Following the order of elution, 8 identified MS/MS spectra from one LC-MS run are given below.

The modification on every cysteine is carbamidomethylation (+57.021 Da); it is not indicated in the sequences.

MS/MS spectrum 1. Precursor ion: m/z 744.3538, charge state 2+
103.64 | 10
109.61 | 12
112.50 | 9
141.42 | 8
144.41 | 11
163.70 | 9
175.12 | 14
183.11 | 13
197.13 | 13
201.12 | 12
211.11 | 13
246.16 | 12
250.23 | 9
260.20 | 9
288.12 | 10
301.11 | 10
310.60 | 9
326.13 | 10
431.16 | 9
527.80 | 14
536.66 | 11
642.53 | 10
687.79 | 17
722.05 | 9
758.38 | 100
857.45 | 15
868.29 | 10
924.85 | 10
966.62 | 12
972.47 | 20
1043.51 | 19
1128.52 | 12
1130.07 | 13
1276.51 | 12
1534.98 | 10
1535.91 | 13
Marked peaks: y1 at 175.12; y2 at 246.16; y7 at 758.38; y8 at 857.45; y9 at 972.47; y10 at 1043.51; b2-H2O at 211.11; b3-H2O at 326.13; a2 at 201.12; internal-VP at 197.13; internal-DTA at 288.12
Top hit: EVDTADVPANTEAR 0.90
Formula: C60H98N18O26; Explained intensity: 47%

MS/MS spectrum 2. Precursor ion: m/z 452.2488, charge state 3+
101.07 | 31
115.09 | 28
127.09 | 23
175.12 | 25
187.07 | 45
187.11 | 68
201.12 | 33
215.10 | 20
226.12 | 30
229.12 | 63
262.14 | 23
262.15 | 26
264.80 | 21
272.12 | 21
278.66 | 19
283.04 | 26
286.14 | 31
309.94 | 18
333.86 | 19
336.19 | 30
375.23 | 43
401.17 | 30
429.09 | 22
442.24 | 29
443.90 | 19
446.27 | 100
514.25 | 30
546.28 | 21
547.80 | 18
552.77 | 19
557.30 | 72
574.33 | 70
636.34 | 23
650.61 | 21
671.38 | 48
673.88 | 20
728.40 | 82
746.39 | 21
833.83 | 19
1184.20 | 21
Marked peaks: y1 at 175.12; y2 at 262.15; y3 at 375.23; y4 at 446.27; y5 at 574.33; y6 at 671.38; y6++ at 336.19; y7 at 728.40; b2 at 229.12; b5 at 514.25; y5-NH3 at 557.30; y5-H2O++ at 278.66; a2 at 201.12; internal-GE at 187.07; internal-DV-CO at 187.11; internal-DV at 215.10; internal-PQ at 226.12; internal-DVG at 272.12; internal-VGE at 286.14; internal-DVGE at 401.17; Q immonium at 101.07
Top hit: IDVGEIGPQALSR 0.99
Formula: C58H99N17O20; Explained intensity: 69%

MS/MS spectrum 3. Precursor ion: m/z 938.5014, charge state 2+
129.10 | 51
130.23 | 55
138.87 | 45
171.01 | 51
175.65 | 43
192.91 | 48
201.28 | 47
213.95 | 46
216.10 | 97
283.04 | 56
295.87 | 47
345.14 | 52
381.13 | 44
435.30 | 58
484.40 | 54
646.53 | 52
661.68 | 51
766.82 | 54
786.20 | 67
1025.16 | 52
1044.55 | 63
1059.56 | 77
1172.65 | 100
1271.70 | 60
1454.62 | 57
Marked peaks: y9 at 1059.56; y10 at 1172.65; y11 at 1271.70; b2 at 216.10; b3 at 345.14; y1-H2O at 129.10
Top hit: TNEFIVIHNGIITNYK 0.90
Formula: C86H134N22O25; Explained intensity: 31%

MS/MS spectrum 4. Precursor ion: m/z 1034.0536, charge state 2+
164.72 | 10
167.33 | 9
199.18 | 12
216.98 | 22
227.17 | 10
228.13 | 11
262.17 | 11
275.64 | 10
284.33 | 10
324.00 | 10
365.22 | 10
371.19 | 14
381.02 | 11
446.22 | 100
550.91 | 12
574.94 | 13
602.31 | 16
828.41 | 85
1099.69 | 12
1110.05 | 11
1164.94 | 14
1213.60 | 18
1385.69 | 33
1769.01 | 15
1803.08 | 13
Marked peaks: y4 at 446.22; y6 at 602.31; y8 at 828.41; y12 at 1213.60; y14 at 1385.69; b2 at 227.17; a2 at 199.18; internal-QV at 228.13; internal-LEQ at 371.19
Top hit: ILEQVVTAGNTIPEGVPSDK 0.90
Formula: C90H151N23O32; Explained intensity: 61%

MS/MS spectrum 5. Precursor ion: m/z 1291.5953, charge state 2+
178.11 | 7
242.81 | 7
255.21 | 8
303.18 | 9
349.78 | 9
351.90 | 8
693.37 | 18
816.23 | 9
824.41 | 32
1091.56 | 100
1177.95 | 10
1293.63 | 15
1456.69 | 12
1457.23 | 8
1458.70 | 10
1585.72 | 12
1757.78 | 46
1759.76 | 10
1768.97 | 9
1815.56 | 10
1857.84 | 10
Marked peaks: y3 at 303.18; y6 at 693.37; y7 at 824.41; y10 at 1091.56; y12 at 1293.63; y13 at 1456.69; y14 at 1585.72; y16 at 1757.78
Top hit: LENGPTNVGDEYSDPAVMNYLGAR 0.90
Formula: C110H168N30O40S; Explained intensity: 68%

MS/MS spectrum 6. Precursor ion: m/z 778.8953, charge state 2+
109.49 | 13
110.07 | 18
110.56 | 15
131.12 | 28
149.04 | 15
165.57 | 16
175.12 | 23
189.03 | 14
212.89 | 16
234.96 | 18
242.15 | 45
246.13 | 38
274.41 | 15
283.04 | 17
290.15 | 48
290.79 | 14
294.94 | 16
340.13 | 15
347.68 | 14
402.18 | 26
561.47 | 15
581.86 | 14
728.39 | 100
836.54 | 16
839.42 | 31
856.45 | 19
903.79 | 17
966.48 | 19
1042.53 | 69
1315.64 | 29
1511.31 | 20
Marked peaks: y1 at 175.12; y2 at 290.15; y6 at 728.39; y7 at 856.45; y8 at 1042.53; y10 at 1315.64; b2 at 242.15; b3 at 402.18; y7-NH3 at 839.42
Top hit: LQCLWQPIIDDR 0.99
Formula: C69H109N19O20S; Explained intensity: 50%

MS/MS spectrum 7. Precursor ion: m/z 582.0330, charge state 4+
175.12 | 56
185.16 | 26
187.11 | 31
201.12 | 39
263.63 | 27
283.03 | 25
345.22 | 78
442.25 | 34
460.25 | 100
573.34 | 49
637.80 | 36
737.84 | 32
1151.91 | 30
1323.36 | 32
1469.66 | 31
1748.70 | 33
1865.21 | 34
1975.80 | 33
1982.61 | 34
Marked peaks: y1 at 175.12; y3 at 345.22; y4 at 460.25; y5 at 573.34; b11++ at 637.80; b13++ at 737.84; a2 at 201.12
Top hit: LDNCHSTPLHVAEFMLDVAR 0.90
Formula: C100H157N29O31S2; Explained intensity: 51%

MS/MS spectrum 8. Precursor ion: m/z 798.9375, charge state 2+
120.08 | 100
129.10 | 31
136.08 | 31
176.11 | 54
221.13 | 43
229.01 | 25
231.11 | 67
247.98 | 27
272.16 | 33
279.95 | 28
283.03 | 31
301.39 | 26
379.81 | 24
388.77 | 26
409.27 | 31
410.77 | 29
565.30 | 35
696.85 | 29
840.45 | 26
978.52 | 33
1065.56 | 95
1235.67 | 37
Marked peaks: y5 at 565.30; y10 at 978.52; y11 at 1065.56; y13 at 1235.67; y1-H2O at 129.10; b2-H2O at 231.11; a2 at 221.13; internal-TLG at 272.16; F immonium at 120.08
Top hit: FTLGLSGGSLVSMLSK 0.90
Formula: C71H121N17O22S; Explained intensity: 55%

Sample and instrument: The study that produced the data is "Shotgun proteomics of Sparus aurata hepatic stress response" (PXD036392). Organism of origin: Sparus aurata. Recorded for this sample: material: liver; trial: net handling; time: 45 days. Digestion protease: trypsin. Instrument used: Q Exactive.